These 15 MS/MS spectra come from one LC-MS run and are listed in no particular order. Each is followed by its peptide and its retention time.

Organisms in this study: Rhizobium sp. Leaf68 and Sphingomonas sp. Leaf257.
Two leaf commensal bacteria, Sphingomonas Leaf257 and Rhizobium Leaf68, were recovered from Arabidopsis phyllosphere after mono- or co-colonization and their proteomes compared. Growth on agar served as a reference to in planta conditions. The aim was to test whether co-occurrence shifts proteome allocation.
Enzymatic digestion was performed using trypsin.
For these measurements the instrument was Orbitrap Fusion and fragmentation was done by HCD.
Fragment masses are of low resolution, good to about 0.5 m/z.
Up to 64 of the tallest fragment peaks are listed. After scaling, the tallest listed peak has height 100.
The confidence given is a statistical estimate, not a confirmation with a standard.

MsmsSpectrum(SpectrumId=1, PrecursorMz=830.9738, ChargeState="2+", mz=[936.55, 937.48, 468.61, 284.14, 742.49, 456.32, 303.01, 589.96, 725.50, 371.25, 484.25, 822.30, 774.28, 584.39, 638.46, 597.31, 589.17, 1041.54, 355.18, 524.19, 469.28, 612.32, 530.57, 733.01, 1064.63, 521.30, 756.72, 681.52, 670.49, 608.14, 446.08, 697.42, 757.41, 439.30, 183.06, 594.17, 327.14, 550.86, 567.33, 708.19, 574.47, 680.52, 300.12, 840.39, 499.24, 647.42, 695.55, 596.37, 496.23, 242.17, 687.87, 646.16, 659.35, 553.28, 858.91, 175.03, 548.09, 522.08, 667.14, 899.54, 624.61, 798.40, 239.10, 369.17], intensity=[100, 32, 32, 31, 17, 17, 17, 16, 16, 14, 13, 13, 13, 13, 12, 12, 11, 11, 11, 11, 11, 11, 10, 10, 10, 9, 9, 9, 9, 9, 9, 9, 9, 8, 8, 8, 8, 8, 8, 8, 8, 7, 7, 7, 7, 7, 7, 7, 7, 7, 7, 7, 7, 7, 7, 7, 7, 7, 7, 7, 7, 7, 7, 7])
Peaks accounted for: 175.03 -> y1, 456.32 -> y4, 584.39 -> y5, 742.49 -> y7, 936.55 -> y9, 468.61 -> y9(2+), 1064.63 -> y10, 284.14 -> b3, 725.50 -> b7, 439.30 -> y4-NH3, 567.33 -> y5-NH3, 697.42 -> a7, 597.31 -> b6 or y11(2+), 937.48 -> y9 13C
Possible peptides:
- GLLIAEQPPGTQPLAR	near certain
RT (min): 69.6

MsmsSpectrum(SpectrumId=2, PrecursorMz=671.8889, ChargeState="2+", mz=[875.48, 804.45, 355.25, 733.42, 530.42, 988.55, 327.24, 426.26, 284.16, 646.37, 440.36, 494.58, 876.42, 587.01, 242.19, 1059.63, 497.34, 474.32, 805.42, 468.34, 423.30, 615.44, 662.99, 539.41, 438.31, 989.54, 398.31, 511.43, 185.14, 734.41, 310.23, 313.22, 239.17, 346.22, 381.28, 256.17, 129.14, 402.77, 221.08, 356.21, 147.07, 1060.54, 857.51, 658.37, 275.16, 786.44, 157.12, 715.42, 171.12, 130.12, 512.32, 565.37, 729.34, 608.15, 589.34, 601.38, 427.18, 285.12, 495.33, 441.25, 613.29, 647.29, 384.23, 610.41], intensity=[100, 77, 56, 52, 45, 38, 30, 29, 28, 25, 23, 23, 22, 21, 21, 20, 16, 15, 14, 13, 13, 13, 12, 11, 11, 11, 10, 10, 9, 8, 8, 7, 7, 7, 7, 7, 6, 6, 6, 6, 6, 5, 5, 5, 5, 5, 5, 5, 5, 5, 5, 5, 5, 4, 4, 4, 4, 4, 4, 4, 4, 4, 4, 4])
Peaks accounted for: 147.07 -> y1, 275.16 -> y3, 346.22 -> y4, 474.32 -> y5, 589.34 -> y6, 646.37 -> y7, 733.42 -> y8, 804.45 -> y9, 402.77 -> y9(2+), 875.48 -> y10, 438.31 -> y10(2+), 988.55 -> y11, 1059.63 -> y12, 530.42 -> y12(2+), 587.01 -> y13(2+), 615.44 -> y14(2+), 171.12 -> b2, 284.16 -> b3, 355.25 -> b4, 468.34 -> b5, 539.41 -> b6, 610.41 -> b7, 129.14 -> y1-H2O, 715.42 -> y8-H2O, 786.44 -> y9-H2O, 857.51 -> y10-H2O, 256.17 -> a3, 327.24 -> a4, 440.36 -> a5, 511.43 -> a6, 662.99 -> prec-H2O(2+), 356.21 -> b4 13C, 647.29 -> y7 13C, 734.41 -> y8 13C, 805.42 -> y9 13C, 876.42 -> y10 13C, 989.54 -> y11 13C, 1060.54 -> y12 13C
Possible peptides:
- LGIALAASGDKAGAK	near certain
RT (min): 41.2

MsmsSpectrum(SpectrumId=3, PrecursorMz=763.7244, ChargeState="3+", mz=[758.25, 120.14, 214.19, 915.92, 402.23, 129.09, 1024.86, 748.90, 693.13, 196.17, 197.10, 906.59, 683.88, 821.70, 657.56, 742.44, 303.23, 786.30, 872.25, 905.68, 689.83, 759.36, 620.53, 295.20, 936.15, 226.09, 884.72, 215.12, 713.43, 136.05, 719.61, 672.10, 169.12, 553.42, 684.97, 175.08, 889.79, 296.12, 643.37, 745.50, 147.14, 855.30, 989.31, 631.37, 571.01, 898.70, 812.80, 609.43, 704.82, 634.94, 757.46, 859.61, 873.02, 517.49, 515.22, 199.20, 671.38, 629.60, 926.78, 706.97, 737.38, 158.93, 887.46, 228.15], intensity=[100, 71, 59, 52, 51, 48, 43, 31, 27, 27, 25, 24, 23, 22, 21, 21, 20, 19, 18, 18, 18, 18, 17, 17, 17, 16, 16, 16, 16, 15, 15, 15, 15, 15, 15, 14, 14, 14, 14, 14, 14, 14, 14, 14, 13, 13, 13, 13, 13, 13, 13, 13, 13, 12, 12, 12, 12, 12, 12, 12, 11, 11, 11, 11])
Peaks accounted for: 147.14 -> y1, 303.23 -> y3, 402.23 -> y4, 905.68 -> y8, 657.56 -> y12(2+), 872.25 -> y16(2+), 915.92 -> y17(2+), 989.31 -> y18(2+), 1024.86 -> y19(2+), 643.37 -> b12(2+), 129.09 -> y1-H2O, 228.15 -> y2-H2O, 295.20 -> b3-H2O, 631.37 -> b6-NH3, 214.19 -> a2, 517.49 -> b10(2+) or y5, 693.13 -> y13(2+) or b13(2+), 757.46 -> y14(2+) or b14-H2O(2+), 821.70 -> y15(2+) or b15-H2O(2+), 120.14 -> F immonium
Possible peptides:
- QIAFSTQEAGDHVFQLDVGVK	near certain
RT (min): 82.2

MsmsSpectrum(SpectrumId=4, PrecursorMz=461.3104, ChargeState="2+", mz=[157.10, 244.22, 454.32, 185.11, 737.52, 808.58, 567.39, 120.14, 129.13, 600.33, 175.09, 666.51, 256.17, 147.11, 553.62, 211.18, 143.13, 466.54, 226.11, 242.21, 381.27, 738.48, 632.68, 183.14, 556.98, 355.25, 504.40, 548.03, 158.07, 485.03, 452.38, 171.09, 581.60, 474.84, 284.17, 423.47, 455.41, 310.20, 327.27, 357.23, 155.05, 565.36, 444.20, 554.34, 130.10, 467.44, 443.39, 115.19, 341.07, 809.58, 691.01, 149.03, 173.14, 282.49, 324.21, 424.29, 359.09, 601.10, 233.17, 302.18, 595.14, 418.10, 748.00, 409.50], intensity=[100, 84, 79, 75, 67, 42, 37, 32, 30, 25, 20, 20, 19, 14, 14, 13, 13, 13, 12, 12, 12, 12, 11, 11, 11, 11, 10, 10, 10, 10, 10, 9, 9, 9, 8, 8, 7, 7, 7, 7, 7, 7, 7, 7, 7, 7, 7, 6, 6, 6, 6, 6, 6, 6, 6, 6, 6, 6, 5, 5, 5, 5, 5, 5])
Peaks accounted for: 147.11 -> y1, 244.22 -> y2, 357.23 -> y3, 454.32 -> y4, 567.39 -> y5, 284.17 -> y5(2+), 666.51 -> y6, 737.52 -> y7, 808.58 -> y8, 185.11 -> b2, 256.17 -> b3, 355.25 -> b4, 565.36 -> b6, 129.13 -> y1-H2O, 226.11 -> y2-H2O, 157.10 -> a2, 327.27 -> a4, 452.38 -> prec-H2O(2+), 455.41 -> y4 13C, 738.48 -> y7 13C, 809.58 -> y8 13C
Possible peptides:
- IAAVLPLPK	near certain
RT (min): 70.1

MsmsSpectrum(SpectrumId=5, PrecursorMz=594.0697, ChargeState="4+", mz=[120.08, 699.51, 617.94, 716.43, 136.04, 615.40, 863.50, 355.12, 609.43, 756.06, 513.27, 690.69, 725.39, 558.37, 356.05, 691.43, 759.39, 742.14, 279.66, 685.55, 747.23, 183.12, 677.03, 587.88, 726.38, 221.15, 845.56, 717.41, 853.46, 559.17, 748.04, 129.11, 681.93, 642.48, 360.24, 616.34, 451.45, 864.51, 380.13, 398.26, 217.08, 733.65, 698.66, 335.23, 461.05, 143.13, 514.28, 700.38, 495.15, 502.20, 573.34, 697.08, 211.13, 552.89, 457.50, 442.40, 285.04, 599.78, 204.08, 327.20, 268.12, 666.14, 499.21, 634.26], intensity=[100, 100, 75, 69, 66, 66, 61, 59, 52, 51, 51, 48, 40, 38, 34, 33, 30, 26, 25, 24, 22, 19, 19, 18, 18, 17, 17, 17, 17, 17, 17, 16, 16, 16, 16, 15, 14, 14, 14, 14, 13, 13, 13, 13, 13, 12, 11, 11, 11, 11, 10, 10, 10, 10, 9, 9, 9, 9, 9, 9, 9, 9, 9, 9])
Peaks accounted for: 204.08 -> y2, 360.24 -> y4, 558.37 -> y6, 279.66 -> y6(2+), 615.40 -> y7, 716.43 -> y8, 863.50 -> y9, 129.11 -> b2, 398.26 -> b4, 513.27 -> b5, 725.39 -> b7, 853.46 -> b8, 617.94 -> b12(2+), 699.51 -> b13(2+), 756.06 -> b14(2+), 120.08 -> F immonium, 136.04 -> Y immonium, 514.28 -> b5 13C, 616.34 -> y7 13C, 717.41 -> y8 13C, 726.38 -> b7 13C, 864.51 -> y9 13C
Possible peptides:
- AGLRDPDKPIGNYLFTGPTGVGK	near certain
RT (min): 68.2

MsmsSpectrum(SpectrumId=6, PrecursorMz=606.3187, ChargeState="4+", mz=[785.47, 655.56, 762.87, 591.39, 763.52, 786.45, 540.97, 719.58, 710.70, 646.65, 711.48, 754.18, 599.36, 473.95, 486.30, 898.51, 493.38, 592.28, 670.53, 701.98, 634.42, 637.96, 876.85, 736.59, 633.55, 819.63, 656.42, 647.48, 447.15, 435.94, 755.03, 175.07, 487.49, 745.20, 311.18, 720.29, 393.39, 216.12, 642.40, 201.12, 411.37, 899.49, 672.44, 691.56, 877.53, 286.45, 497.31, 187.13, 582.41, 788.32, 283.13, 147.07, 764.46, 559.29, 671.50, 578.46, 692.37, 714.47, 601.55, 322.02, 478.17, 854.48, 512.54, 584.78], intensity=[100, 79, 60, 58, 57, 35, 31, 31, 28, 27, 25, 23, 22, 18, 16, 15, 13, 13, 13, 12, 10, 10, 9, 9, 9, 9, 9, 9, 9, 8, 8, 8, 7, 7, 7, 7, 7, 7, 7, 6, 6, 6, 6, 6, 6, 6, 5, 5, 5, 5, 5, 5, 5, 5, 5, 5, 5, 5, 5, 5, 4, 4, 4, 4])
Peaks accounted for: 175.07 -> y1, 411.37 -> y6(2+), 591.39 -> y10(2+), 655.56 -> y11(2+), 719.58 -> y12(2+), 762.87 -> y13(2+), 819.63 -> y14(2+), 876.85 -> y15(2+), 486.30 -> b4, 599.36 -> b5, 670.53 -> b6, 785.47 -> b7, 898.51 -> b8, 493.38 -> b9(2+), 642.40 -> a6, 646.65 -> y17(3+) or y11-H2O(2+), 671.50 -> b6 13C, 786.45 -> b7 13C
Possible peptides:
- IRSEIADISQQTGMALTEFRR	near certain
RT (min): 79.2

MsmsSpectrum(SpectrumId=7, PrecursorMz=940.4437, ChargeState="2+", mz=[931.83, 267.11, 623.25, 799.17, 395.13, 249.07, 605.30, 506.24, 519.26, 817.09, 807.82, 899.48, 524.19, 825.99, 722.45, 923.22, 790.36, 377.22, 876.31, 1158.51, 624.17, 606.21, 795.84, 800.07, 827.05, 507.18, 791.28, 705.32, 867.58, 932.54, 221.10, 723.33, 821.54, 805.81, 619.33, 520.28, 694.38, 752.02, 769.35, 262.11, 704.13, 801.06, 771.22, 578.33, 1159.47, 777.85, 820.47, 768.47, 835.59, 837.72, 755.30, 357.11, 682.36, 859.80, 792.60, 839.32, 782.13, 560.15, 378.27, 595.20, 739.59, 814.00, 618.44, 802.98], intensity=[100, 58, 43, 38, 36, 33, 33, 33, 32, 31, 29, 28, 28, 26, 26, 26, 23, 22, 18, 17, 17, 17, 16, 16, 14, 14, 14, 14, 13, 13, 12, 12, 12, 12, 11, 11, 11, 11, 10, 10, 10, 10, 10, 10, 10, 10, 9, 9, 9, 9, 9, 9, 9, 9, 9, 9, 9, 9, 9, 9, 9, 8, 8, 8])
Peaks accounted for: 262.11 -> y2, 519.26 -> y5, 618.44 -> y6, 755.30 -> y7, 899.48 -> y9, 1158.51 -> y12, 267.11 -> b2, 395.13 -> b3, 524.19 -> b4, 623.25 -> b5, 722.45 -> b6, 249.07 -> b2-H2O, 377.22 -> b3-H2O, 506.24 -> b4-H2O, 605.30 -> b5-H2O, 705.32 -> b6-NH3, 595.20 -> a5, 694.38 -> a6, 931.83 -> prec-H2O(2+), 520.28 -> y5 13C, 624.17 -> b5 13C, 723.33 -> b6 13C, 1159.47 -> y12 13C
Possible peptides:
- EHQEVVGSDGSHVGTVDK	near certain
RT (min): 18.8

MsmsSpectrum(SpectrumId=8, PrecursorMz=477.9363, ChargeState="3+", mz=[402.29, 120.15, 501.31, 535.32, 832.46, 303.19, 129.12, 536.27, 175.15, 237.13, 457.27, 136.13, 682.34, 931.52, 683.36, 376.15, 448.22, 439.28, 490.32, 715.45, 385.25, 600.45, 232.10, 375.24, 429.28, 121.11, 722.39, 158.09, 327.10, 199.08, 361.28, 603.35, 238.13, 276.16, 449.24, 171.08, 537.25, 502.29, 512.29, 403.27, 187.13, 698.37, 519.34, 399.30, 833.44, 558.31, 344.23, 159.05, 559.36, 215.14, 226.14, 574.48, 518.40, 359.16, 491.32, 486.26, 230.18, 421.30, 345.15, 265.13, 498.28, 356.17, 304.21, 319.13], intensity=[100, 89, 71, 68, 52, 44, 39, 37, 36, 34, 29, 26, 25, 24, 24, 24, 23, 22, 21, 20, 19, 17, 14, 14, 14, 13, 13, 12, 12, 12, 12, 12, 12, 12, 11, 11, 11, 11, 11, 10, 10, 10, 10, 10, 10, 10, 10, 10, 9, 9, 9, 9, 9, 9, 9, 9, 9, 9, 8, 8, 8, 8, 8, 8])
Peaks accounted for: 175.15 -> y1, 232.10 -> y2, 303.19 -> y3, 402.29 -> y4, 501.31 -> y5, 600.45 -> y6, 715.45 -> y7, 574.48 -> y11(2+), 356.17 -> b4, 457.27 -> b5, 359.16 -> b7(2+), 832.46 -> b8, 931.52 -> b9, 215.14 -> y2-NH3, 385.25 -> y4-NH3, 439.28 -> b5-H2O, 429.28 -> a5, 158.09 -> y1-NH3 or a2, 136.13 -> Y immonium, 403.27 -> y4 13C, 502.29 -> y5 13C, 833.44 -> b8 13C
Possible peptides:
- KGVATPYDVVVAGR	near certain
RT (min): 51.6

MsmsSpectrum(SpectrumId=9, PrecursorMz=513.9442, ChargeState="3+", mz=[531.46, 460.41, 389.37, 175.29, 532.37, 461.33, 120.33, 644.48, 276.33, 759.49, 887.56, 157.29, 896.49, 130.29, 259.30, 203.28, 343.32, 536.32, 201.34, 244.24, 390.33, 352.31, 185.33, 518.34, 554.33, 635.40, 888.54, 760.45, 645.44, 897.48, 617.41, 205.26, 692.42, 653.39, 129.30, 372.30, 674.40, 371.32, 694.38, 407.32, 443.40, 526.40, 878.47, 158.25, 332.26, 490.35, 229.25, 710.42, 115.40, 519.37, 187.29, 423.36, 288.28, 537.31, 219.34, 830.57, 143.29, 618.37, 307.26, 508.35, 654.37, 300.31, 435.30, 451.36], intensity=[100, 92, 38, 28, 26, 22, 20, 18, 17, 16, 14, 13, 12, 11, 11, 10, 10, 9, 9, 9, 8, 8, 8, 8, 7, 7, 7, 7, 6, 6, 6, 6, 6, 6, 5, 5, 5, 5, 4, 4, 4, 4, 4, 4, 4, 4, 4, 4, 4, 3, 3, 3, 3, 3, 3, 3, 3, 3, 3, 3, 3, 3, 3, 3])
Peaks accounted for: 175.29 -> y1, 276.33 -> y2, 389.37 -> y3, 460.41 -> y4, 531.46 -> y5, 644.48 -> y6, 759.49 -> y7, 830.57 -> y8, 887.56 -> y9, 203.28 -> b2, 407.32 -> b4, 554.33 -> b5, 653.39 -> b6, 710.42 -> b7, 896.49 -> b9, 157.29 -> y1-H2O, 259.30 -> y2-NH3, 443.40 -> y4-NH3, 332.26 -> b3-H2O, 536.32 -> b5-H2O, 635.40 -> b6-H2O, 692.42 -> b7-H2O, 878.47 -> b9-H2O, 526.40 -> a5, 120.33 -> F immonium, 390.33 -> y3 13C, 461.33 -> y4 13C, 532.37 -> y5 13C, 537.31 -> b5-H2O 13C, 645.44 -> y6 13C, 654.37 -> b6 13C, 760.45 -> y7 13C, 888.54 -> y9 13C, 897.48 -> b9 13C
Possible peptides:
- TTFGFVGADLAALTR	near certain
RT (min): 102.8

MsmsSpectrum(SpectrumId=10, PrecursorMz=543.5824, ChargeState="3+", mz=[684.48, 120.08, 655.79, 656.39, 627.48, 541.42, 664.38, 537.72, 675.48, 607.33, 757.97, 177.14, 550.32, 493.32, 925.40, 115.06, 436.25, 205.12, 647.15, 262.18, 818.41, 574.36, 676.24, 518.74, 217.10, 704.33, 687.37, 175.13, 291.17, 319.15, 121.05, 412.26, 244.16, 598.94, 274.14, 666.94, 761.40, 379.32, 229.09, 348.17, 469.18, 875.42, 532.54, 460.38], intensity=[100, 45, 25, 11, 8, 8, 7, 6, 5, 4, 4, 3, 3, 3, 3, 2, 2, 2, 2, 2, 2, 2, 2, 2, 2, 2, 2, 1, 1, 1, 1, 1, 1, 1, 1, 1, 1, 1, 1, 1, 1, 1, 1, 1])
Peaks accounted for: 436.25 -> y4, 493.32 -> y5, 550.32 -> y6, 607.33 -> y7, 664.38 -> y8, 925.40 -> y11, 541.42 -> y12(2+), 627.48 -> y14(2+), 655.79 -> y15(2+), 684.48 -> y16(2+), 757.97 -> y17(2+), 115.06 -> b2, 761.40 -> b9, 818.41 -> b10, 675.48 -> y16-H2O(2+), 537.72 -> prec-H2O(3+), 120.08 -> F immonium
Possible peptides:
- GGFGGGDRGGFGGGGGGFR	near certain
RT (min): 41.5

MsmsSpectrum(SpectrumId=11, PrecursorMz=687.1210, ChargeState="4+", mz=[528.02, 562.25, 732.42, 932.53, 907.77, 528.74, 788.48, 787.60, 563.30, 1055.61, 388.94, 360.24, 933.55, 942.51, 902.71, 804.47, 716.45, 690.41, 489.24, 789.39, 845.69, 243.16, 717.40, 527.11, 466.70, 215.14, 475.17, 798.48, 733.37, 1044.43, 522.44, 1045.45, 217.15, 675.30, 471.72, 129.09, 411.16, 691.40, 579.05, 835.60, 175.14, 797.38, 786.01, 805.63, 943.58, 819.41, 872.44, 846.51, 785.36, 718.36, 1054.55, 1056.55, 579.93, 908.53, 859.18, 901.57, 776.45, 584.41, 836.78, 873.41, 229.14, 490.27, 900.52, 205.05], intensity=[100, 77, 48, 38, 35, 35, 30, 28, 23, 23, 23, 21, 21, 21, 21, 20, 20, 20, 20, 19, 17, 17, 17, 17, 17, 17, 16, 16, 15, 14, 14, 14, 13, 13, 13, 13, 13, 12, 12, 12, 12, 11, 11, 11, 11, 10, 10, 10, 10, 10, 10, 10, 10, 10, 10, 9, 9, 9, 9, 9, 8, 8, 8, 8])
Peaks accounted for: 175.14 -> y1, 360.24 -> y3, 475.17 -> y4, 562.25 -> y5, 675.30 -> y6, 732.42 -> y7, 942.51 -> y9, 1055.61 -> y10, 528.74 -> y10(2+), 859.18 -> y16(2+), 907.77 -> y17(2+), 243.16 -> b2, 804.47 -> b6, 932.53 -> b7, 788.48 -> b13(2+), 902.71 -> b15(2+), 229.14 -> y2-NH3, 215.14 -> a2, 776.45 -> a6 or y15-H2O(2+), 563.30 -> y5 13C, 733.37 -> y7 13C, 805.63 -> b6 13C, 933.55 -> b7 13C, 943.58 -> y9 13C, 1056.55 -> y10 13C
Possible peptides:
- IEYREIQPFGTLKDLPLGLSDNAR	near certain
RT (min): 95.7

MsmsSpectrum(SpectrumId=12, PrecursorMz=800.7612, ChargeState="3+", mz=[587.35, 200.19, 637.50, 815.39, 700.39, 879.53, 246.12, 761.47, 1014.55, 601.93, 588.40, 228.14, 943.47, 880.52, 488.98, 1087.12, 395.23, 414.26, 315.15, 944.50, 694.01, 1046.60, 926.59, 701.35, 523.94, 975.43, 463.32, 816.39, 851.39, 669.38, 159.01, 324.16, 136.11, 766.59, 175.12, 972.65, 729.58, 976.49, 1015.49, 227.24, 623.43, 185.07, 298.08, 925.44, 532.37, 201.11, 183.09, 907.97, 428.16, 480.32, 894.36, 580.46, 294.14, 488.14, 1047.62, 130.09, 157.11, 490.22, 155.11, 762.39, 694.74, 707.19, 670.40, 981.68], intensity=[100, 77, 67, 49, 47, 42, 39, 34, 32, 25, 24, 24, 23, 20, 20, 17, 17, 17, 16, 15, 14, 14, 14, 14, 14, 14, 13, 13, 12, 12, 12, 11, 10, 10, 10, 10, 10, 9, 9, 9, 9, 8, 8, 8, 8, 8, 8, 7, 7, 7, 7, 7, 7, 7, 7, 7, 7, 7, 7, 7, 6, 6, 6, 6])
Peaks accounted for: 175.12 -> y1, 246.12 -> y2, 587.35 -> y5, 294.14 -> y5(2+), 700.39 -> y6, 815.39 -> y7, 943.47 -> y8, 1014.55 -> y9, 761.47 -> y14(2+), 1087.12 -> y19(2+), 228.14 -> b2, 414.26 -> b3, 669.38 -> b5, 766.59 -> b6, 879.53 -> b7, 488.98 -> b8(2+), 601.93 -> b10(2+), 637.50 -> b11(2+), 694.01 -> b12(2+), 729.58 -> b13(2+), 851.39 -> b15(2+), 157.11 -> y1-H2O, 925.44 -> y8-H2O, 200.19 -> a2, 159.01 -> W immonium, 588.40 -> y5 13C, 670.40 -> b5 13C, 701.35 -> y6 13C, 816.39 -> y7 13C, 880.52 -> b7 13C, 1015.49 -> y9 13C
Possible peptides:
- NIWVRPLPPEAIAQDLPEDAR	near certain
RT (min): 88.5

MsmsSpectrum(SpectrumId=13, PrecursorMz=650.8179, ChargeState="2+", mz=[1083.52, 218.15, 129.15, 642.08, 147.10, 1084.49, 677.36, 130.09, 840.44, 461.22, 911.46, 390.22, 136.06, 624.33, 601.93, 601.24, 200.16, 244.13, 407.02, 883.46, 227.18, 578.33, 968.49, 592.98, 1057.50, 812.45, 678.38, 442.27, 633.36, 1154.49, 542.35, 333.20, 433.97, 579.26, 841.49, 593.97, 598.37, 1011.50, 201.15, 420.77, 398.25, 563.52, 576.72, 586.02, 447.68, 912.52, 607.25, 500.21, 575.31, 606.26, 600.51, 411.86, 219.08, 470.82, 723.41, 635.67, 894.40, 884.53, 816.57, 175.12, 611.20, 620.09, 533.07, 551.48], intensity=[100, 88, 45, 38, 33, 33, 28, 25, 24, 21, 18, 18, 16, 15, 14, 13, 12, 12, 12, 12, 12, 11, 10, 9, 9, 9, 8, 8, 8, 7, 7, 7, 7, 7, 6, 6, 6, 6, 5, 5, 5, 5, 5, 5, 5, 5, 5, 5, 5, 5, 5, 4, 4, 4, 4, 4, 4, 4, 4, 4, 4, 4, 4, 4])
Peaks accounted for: 147.10 -> y1, 218.15 -> y2, 333.20 -> y3, 461.22 -> y5, 624.33 -> y6, 723.41 -> y7, 1057.50 -> y10, 244.13 -> b2, 578.33 -> b5, 677.36 -> b6, 840.44 -> b7, 911.46 -> b8, 968.49 -> b9, 1083.52 -> b10, 1154.49 -> b11, 129.15 -> y1-H2O, 200.16 -> y2-H2O, 606.26 -> y6-H2O, 227.18 -> b2-NH3, 812.45 -> a7, 883.46 -> a8, 390.22 -> y4 or b3-NH3, 642.08 -> prec-H2O(2+), 136.06 -> Y immonium, 678.38 -> b6 13C, 841.49 -> b7 13C, 912.52 -> b8 13C, 1084.49 -> b10 13C
Possible peptides:
- SRYGNVYAGDAK	near certain
RT (min): 19.4

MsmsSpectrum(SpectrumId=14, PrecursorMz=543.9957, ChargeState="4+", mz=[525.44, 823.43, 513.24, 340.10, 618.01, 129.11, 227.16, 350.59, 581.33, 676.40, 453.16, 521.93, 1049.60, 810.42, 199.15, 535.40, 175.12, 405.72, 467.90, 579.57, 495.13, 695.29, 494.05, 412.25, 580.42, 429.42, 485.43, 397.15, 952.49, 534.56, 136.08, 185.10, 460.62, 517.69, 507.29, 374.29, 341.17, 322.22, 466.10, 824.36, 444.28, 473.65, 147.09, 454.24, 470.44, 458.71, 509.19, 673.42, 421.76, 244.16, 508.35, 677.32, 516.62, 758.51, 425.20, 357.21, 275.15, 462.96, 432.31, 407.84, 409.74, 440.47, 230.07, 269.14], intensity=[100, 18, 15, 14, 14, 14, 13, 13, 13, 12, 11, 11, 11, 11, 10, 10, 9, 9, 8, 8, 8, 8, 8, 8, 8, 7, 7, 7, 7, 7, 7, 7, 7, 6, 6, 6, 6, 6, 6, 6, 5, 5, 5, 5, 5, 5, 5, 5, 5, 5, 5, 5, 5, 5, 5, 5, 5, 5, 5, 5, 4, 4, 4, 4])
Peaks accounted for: 147.09 -> y1, 275.15 -> y3, 513.24 -> y5, 676.40 -> y6, 823.43 -> y7, 952.49 -> y8, 1049.60 -> y9, 525.44 -> y9(2+), 618.01 -> y12(2+), 340.10 -> b3, 453.16 -> b4, 227.16 -> b4(2+), 581.33 -> b5, 695.29 -> b6, 810.42 -> b7, 405.72 -> b7(2+), 129.11 -> y1-H2O, 185.10 -> b2-H2O, 322.22 -> b3-H2O, 175.12 -> a2, 425.20 -> a4, 136.08 -> Y immonium, 824.36 -> y7 13C
Possible peptides:
- DSHIQNDEGGAPEFYTHGAK	near certain
RT (min): 34.7

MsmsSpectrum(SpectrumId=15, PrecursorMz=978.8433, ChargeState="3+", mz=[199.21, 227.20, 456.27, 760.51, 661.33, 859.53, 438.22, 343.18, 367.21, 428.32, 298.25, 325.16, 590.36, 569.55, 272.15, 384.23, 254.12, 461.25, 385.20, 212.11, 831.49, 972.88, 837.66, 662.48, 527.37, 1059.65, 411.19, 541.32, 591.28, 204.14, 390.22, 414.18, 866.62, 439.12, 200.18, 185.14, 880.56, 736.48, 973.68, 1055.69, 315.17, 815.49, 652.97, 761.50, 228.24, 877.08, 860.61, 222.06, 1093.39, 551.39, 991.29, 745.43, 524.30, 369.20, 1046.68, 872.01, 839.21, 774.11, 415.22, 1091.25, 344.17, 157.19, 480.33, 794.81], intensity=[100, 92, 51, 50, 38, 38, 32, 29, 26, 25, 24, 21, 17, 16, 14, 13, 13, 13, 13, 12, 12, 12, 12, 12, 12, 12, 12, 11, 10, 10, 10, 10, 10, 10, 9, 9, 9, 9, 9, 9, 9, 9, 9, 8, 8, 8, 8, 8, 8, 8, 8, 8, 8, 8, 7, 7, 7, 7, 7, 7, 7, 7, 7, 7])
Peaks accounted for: 204.14 -> y2, 390.22 -> y4, 461.25 -> y5, 590.36 -> y6, 661.33 -> y7, 760.51 -> y8, 859.53 -> y9, 1059.65 -> y11, 877.08 -> y17(2+), 991.29 -> y19(2+), 1055.69 -> y20(2+), 1091.25 -> y21(2+), 227.20 -> b2, 298.25 -> b3, 456.27 -> b5, 569.55 -> b6, 774.11 -> b15(2+), 831.49 -> b16(2+), 1046.68 -> y20-H2O(2+), 367.21 -> b4-H2O, 438.22 -> b5-H2O, 551.39 -> b6-H2O, 736.48 -> b8-H2O, 872.01 -> b17-H2O(2+), 199.21 -> a2, 428.32 -> a5, 439.12 -> b5-H2O 13C, 662.48 -> y7 13C, 761.50 -> y8 13C, 860.61 -> y9 13C
Possible peptides:
- ILASAIANAENNHNLDVDSLVVAEASVGK	near certain
RT (min): 90.6